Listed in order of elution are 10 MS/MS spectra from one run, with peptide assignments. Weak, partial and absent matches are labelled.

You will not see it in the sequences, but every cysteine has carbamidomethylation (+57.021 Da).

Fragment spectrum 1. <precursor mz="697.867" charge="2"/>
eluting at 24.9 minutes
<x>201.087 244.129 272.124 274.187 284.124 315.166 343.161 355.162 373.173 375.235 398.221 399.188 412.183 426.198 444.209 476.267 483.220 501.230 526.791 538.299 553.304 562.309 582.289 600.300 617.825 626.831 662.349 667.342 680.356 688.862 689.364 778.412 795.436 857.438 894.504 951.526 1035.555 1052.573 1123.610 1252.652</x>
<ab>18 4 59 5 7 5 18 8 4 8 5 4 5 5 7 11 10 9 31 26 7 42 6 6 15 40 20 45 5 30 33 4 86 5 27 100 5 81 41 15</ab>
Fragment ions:
GDV internal	272.124
y2+	274.187
a4+	315.166
b4+	343.161
y10++	526.791
y13++	662.349
precursor-H2O++	688.862
precursor-H2O++ isotope	689.364
y10-NH3+	1035.555
y10+	1052.573
Potential peptides:
1. AGDVPGDGLLPEVR (low)

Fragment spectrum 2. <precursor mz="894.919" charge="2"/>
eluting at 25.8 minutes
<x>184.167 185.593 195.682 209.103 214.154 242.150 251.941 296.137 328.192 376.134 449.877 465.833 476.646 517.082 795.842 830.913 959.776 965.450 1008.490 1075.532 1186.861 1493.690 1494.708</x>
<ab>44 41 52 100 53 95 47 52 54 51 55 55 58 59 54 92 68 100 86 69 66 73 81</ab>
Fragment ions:
b2+	209.103
b3+	296.137
y14+	1493.690
Potential peptides:
1. HASPAPTYPAGSQYADR (very low)

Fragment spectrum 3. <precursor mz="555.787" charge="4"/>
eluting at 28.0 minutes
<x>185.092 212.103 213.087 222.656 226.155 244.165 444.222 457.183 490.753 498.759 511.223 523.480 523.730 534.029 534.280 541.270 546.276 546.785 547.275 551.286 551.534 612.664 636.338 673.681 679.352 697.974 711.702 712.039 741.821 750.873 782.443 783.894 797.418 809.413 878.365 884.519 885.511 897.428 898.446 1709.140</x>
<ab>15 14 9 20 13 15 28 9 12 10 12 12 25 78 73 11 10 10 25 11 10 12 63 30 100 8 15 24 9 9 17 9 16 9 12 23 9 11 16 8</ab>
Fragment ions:
b2+	185.092
y3++	222.656
y7++	498.759
y18++++	534.029
y18++++ isotope	534.280
precursor-H2O++++	551.286
precursor-NH3++++	551.534
y15+++	612.664
y16+++	636.338
y17+++	679.352
y18+++	711.702
y18+++ isotope	712.039
y13++	783.894
Potential peptides:
1. SPEALRGEDAVVHYHDLRR (high)
Calculated mass: 2219.1196 Da; Explained intensity: 53%; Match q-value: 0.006; Order taken from the database: L5-R6, G7-V12, H13-D16, L17-R19

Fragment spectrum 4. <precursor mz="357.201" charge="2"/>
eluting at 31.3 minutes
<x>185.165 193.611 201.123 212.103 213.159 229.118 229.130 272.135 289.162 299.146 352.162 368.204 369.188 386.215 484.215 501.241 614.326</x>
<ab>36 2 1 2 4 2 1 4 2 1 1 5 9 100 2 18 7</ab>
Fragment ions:
y6+	614.326
Potential peptides:
1. VPDGGIR (low)

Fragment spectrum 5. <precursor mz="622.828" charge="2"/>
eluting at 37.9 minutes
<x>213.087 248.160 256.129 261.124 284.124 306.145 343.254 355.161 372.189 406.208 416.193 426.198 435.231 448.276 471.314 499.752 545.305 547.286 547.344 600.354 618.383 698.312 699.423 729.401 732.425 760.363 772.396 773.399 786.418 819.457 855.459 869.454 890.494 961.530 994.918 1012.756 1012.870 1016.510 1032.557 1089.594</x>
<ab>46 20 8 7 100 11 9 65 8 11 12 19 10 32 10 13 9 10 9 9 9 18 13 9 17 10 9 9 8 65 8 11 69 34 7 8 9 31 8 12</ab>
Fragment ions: no assignments
Potential peptides: unidentified

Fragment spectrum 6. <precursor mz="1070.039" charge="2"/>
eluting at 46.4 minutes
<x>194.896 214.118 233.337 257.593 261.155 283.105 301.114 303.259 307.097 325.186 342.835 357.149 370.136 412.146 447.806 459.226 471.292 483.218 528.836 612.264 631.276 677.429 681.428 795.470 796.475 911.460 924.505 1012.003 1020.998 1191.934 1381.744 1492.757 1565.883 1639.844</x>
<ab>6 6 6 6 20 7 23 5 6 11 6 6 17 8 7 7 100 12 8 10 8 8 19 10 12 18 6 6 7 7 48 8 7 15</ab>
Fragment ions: no assignments
Potential peptides: unidentified

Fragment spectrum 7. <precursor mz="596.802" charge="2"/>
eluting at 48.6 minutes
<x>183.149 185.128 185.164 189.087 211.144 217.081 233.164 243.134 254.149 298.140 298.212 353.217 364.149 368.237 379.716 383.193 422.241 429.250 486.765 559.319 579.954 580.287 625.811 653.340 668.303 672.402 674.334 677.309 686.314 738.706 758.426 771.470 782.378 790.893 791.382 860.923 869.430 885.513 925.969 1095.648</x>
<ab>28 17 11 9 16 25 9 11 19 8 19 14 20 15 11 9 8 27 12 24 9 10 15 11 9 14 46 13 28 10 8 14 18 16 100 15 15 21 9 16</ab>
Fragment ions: no assignments
Potential peptides: not identified

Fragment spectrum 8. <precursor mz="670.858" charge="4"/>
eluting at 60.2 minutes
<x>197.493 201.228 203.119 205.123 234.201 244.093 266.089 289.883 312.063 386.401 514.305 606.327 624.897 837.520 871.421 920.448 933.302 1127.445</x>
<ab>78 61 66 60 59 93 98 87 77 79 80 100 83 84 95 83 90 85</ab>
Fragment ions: no assignments
Potential peptides: none found

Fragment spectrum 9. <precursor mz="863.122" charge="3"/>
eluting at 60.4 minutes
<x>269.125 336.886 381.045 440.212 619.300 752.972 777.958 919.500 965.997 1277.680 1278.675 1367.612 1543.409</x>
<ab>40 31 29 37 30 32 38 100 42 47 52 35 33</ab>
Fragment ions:
b5+	619.300
y15++	919.500
Potential peptides:
1. KTEYPMMQTWPVRVPRPITEK (low)

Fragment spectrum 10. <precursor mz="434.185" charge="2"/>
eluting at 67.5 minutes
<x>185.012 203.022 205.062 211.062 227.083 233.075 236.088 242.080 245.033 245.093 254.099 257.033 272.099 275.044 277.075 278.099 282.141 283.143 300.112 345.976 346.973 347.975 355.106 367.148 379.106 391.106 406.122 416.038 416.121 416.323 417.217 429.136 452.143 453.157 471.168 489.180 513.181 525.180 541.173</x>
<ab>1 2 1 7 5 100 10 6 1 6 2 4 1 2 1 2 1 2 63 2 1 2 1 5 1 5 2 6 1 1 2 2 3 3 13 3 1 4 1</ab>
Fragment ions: no assignments
Potential peptides: no peptide assigned

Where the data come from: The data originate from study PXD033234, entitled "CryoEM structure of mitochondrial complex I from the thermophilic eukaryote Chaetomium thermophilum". The sample originates from Thermochaetoides thermophila. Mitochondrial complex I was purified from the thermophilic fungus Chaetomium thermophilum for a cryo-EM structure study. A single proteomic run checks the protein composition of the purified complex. Experimental condition: material: purified mitochondrial complex I. enzyme=trypsin. Instrument: Orbitrap Fusion Lumos; fragmentation: HCD.